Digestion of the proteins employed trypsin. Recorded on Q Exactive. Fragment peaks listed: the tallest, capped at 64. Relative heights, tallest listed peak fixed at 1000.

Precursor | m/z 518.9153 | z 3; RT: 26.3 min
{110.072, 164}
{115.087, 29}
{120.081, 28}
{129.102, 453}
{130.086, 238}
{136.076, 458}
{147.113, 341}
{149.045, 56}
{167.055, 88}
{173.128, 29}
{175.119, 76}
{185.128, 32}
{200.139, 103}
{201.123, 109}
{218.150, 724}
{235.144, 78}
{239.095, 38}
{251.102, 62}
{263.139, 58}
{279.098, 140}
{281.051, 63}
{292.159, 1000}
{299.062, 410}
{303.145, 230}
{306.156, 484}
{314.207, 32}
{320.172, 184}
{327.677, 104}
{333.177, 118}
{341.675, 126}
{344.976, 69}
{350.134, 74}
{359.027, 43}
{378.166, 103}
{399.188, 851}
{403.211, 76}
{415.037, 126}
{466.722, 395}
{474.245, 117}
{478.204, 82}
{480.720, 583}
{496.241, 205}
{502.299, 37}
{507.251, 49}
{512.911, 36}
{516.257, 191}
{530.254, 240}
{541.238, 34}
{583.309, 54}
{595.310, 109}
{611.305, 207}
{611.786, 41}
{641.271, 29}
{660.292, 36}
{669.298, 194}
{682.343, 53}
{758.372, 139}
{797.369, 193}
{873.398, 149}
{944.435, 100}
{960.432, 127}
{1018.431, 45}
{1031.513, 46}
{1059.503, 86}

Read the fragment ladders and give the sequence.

From precursor m/z 518.9153 and charge 3+, the neutral mass comes to 1553.724 Da.

y ladder, read from the C-terminal end, beginning with water plus a proton (19.018):
y1 147.113: +128.095 = K
y2 218.150: +71.037 = A
y3 333.177: +115.027 = D
y4 496.241: +163.064 = Y
y5 595.310: +99.069 = V
y6 758.372: +163.062 = Y
y7 873.398: +115.026 = D
y8 944.435: +71.037 = A
The last y ion falls 610.30 short of MH+, which corresponds to a stretch of undetermined residues

b series (read from the N-terminus; start 1.007, a proton):
b2 320.172: +319.165 = a gap that fits R + Y (order open)
b4 474.245: +154.073 = a gap that fits G + P (order open)
b5 611.305: +137.060 = H
b6 682.343: +71.038 = A
b7 797.369: +115.026 = D
b8 960.432: +163.063 = Y
b9 1059.503: +99.071 = V

Combined: {319.165}{154.073}HADYVYDAK. These steps give only the mass of each gap.

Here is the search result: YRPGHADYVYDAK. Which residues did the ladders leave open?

- YR: calculated 319.164, observed 319.165
- PG: calculated 154.074, observed 154.073
The whole peptide comes to 1553.726 Da, against 1553.724 measured.

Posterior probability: 99%
Annotated peaks:
110.072: imm. H
129.102: y1-H2O
130.086: y1-NH3
136.076: imm. Y
147.113: y1
200.139: y2-H2O
201.123: y2-NH3
218.150: y2
235.144: YV-CO internal
251.102: DY-CO internal
263.139: YV internal
279.098: DY internal
303.145: b2-NH3
306.156: b5^2
320.172: b2
333.177: y3
341.675: b6^2
350.134: ADY internal
378.166: DYV internal
399.188: b7^2
474.245: b4
478.204: PGHAD internal
480.720: b8^2
496.241: y4
512.911: parent-H2O^3
530.254: b9^2
583.309: a5
595.310: y5
611.305: b5
611.786: b10^2
641.271: PGHADY internal
660.292: b11-H2O^2
669.298: b11^2
682.343: b6
758.372: y6
797.369: b7
873.398: y7
944.435: y8
960.432: b8
1059.503: b9